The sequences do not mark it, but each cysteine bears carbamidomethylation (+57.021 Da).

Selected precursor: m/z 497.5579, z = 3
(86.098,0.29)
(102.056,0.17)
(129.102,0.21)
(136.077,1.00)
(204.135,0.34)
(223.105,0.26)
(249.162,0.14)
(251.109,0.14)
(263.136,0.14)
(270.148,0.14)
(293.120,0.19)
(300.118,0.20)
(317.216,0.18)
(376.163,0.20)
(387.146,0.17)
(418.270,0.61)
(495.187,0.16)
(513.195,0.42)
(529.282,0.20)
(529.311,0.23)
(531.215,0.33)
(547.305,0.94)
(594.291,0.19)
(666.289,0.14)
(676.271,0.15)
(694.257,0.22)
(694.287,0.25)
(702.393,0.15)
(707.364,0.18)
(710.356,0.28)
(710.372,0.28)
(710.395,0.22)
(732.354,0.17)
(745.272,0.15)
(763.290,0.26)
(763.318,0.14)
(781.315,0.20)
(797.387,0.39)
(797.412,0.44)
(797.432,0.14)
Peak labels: 204.135 -> y2, 317.216 -> y3, 418.270 -> y4, 547.305 -> y5, 710.372 -> y6, 797.412 -> y7, 387.146 -> b4, 531.215 -> b6, 694.257 -> b7, 781.315 -> b8, 129.102 -> y1-H2O, 513.195 -> b6-H2O, 763.290 -> b8-H2O, 300.118 -> int(PSD), 86.098 -> imm(L/I), 102.056 -> imm(E), 136.077 -> imm(Y)
Proposed sequence: SPSDSGYSYETIGK, high, 99%
PTMs: none
Monoisotopic mass: 1489.6573 Da
Error: -3.6 ppm
Explained intensity: 59%
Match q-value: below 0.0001
Observed mass: 1489.652 Da
Order taken from the database: S1-D4, S5-G6, G13-K14

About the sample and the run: Source species: Homo sapiens. The peptides come from proteins digested with trypsin. Spectra from TripleTOF 5600.